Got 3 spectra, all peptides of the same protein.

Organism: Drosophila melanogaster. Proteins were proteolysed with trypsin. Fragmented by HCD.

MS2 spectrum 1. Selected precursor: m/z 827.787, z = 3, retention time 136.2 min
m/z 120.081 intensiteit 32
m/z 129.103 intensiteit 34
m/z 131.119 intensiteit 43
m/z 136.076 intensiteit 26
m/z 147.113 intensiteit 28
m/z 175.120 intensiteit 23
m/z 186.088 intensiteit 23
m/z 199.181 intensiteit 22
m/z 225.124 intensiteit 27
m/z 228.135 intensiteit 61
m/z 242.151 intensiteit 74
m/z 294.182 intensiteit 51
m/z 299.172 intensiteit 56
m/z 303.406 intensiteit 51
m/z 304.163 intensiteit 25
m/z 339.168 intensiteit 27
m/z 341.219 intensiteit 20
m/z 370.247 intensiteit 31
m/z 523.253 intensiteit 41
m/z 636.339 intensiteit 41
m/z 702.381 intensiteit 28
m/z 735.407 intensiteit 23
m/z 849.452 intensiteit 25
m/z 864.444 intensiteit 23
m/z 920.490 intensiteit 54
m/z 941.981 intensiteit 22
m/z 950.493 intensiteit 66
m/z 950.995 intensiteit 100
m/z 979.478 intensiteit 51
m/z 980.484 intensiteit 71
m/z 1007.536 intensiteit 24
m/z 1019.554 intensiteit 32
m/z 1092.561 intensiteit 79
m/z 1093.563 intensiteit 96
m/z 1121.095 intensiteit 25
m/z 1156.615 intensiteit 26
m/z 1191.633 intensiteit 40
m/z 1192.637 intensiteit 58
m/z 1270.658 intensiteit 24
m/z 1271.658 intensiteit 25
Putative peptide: IQGVALPSGFQLNHVAFGVLEER
Confidence: confident, 99%
Alternative assignments: none
Fragment assignments: 120.081 imm F; 175.120 y1+; 225.124 b2-NH3+; 228.135 GVA internal; 242.151 b2+; 299.172 b3+; 304.163 y2+; 341.219 GVAL internal; 702.381 y6+; 849.452 y7+; 920.490 y8+; 941.981 y17-NH3++; 950.493 y17++; 950.995 y17++ 13C; 1019.554 y9+; 1156.615 y10+; 1270.658 y11+; 1271.658 y11+ 13C

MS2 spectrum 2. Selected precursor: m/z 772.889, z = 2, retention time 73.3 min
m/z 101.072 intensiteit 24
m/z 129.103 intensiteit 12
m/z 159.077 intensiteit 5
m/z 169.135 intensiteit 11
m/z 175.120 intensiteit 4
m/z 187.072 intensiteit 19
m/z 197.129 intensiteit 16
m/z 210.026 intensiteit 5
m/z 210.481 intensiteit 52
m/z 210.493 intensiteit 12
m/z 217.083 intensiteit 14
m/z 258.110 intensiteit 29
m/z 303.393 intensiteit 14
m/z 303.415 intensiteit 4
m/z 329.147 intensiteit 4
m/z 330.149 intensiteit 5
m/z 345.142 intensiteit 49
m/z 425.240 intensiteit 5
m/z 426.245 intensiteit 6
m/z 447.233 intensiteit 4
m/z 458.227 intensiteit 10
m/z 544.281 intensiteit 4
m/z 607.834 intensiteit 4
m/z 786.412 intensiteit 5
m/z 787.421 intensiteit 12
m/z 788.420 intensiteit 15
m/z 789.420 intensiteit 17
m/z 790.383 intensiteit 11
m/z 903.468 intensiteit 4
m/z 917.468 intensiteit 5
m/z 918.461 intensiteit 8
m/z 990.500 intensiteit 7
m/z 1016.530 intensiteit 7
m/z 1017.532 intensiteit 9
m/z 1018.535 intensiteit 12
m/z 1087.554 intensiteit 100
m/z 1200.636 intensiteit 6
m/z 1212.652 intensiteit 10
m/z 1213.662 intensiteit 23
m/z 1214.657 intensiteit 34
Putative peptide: SEQLPSISQQTNGR
Confidence: confident, 99%
Alternative assignments: none
Fragment assignments: 101.072 imm Q; 175.120 y1+; 217.083 b2+; 345.142 b3+; 447.233 y4+; 458.227 b4+; 544.281 y10++; 790.383 y7+; 903.468 y8+; 990.500 y9+; 1087.554 y10+; 1200.636 y11+

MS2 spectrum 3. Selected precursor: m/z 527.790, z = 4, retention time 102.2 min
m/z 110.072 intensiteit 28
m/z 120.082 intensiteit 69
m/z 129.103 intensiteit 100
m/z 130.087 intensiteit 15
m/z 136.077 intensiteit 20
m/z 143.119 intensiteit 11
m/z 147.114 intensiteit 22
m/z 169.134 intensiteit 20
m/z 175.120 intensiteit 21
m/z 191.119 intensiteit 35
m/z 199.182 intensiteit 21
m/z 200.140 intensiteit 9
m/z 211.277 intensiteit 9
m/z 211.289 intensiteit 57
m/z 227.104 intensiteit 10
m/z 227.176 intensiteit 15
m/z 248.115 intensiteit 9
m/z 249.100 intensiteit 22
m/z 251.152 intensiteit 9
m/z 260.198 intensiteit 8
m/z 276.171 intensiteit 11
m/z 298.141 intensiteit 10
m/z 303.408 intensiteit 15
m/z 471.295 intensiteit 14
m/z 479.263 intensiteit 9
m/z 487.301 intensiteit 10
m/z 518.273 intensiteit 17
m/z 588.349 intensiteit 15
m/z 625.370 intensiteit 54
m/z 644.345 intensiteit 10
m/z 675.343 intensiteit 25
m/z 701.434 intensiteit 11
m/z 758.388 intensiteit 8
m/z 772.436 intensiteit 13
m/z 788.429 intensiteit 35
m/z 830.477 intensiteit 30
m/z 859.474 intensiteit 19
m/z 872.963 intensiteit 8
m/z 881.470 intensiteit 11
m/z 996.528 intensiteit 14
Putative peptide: AFKPEANLQLHSFPGPNIK
Confidence: confident, 99%
Alternative assignments: none
Fragment assignments: 110.072 imm H; 120.082 imm F; 129.103 y1-H2O+; 130.087 y1-NH3+; 147.114 y1+; 191.119 a2+; 260.198 y2+; 298.141 PEA internal; 471.295 y4+; 479.263 PGPNI internal; 625.370 y6+; 644.345 b6+; 758.388 b7+; 772.436 y7+; 859.474 y8+; 872.963 y16-NH3++; 881.470 y16++; 996.528 y9+

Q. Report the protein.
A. Large ribosomal subunit protein mL39 (mRpL39, Q9VUJ0).

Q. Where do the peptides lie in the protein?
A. AFKPEANLQLHSFPGPNIK (150-168), SEQLPSISQQTNGR (228-241), IQGVALPSGFQLNHVAFGVLEER (288-310).

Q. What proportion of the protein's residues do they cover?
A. 17% (56 of 333 residues).